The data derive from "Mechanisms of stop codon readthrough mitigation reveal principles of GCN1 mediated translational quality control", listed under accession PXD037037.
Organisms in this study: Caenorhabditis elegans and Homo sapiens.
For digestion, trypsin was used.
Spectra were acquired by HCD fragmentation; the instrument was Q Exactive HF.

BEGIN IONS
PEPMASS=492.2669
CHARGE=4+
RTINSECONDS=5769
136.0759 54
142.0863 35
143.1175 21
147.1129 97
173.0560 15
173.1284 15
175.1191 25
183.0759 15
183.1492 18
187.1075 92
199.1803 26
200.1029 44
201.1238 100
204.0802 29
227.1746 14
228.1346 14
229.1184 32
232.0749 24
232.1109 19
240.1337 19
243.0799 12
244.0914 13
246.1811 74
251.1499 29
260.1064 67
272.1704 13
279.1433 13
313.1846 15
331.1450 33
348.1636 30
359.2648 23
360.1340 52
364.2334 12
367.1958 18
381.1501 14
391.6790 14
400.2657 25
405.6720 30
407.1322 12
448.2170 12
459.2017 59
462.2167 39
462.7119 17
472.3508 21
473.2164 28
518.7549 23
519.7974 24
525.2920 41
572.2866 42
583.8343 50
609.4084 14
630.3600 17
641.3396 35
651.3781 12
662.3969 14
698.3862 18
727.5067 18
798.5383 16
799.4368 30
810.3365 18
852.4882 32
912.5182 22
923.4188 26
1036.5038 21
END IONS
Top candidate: VC[+57.0215]AQLIDGAK[+58.0055]NEHLIVK - 0.75
Measured neutral mass: 1965.038 Da
Ions assigned: 147.1129 is y1 | 232.1109 is a2 | 244.0914 is int DGA | 246.1811 is y2 | 260.1064 is b2 | 313.1846 is int AQL | 331.1450 is b3 | 359.2648 is y3 | 360.1340 is int C[+57.0215]AQ | 364.2334 is int HLI | 381.1501 is int NEH | 459.2017 is b4 | 472.3508 is y4 | 473.2164 is int C[+57.0215]AQL | 519.7974 is y8^2 | 572.2866 is b5 | 583.8343 is y10^2 | 609.4084 is y5 | 641.3396 is y11^2 | 852.4882 is y7